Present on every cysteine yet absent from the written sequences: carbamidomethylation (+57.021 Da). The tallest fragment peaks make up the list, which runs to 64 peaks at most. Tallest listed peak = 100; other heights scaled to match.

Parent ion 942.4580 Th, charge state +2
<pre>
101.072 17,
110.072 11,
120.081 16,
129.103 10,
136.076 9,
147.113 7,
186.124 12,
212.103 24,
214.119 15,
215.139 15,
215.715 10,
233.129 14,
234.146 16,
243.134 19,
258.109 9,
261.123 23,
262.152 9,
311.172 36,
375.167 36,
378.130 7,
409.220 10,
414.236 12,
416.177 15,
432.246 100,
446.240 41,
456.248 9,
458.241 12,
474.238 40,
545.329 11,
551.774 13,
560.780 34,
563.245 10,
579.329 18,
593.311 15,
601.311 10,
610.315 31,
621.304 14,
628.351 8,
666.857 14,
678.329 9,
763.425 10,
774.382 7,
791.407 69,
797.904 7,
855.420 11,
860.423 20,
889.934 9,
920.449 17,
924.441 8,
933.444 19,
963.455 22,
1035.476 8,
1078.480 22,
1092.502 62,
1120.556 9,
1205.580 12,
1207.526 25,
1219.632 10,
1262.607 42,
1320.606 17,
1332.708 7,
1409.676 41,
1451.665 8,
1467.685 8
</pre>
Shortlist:
1) YPNVFGIGDCTNLPTSK picked at isotope +1 - good
Modified residues: only the fixed ones | Formula: C83H127N21O27S | Backbone bonds with an ion: 13 of 16 | Measured neutral mass: 1882.901 Da (M+1 peak) | Stretches of unproven order: C10-N12, P14-T15
Interpreted peaks: 432.246 = y4+; 791.407 = b7+; 1092.502 = y10+; 1262.607 = y12+; 446.240 = a4+; 1409.676 = y13+; 474.238 = b4+; 311.172 = PNV internal; 375.167 = b3+; 1207.526 = b11-NH3+; 212.103 = PN internal; 261.123 = b2+; 963.455 = b9+; 860.423 = y16++; 933.444 = p-NH3++; 920.449 = y8+; 234.146 = y2+; 120.081 = Imm-F; 593.311 = a5+; 214.119 = NV internal; 233.129 = a2+; 621.304 = b5+; 186.124 = NV-CO internal; 458.241 = PNVF internal; 414.236 = y4-H2O+; 1205.580 = y11+; 545.329 = y5+; 129.103 = y1-H2O+; 136.076 = Imm-Y; 678.329 = b6+; 1035.476 = y9+; 1451.665 = b13+; 147.113 = y1+; 774.382 = b7-NH3+

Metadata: In terms of species, the sample is from Mus musculus. MTBE/MeOH/NH4Cl extraction; protein pellet lysed in urea, reduced, alkylated, trypsin digested, C18 desalted; nanoLC Q Exactive HF-X, DDA, positive mode. Experimental condition: genotype: wild type; health: healthy. Cleaved with trypsin. Instrument and fragmentation method: Q Exactive HF-X, HCD.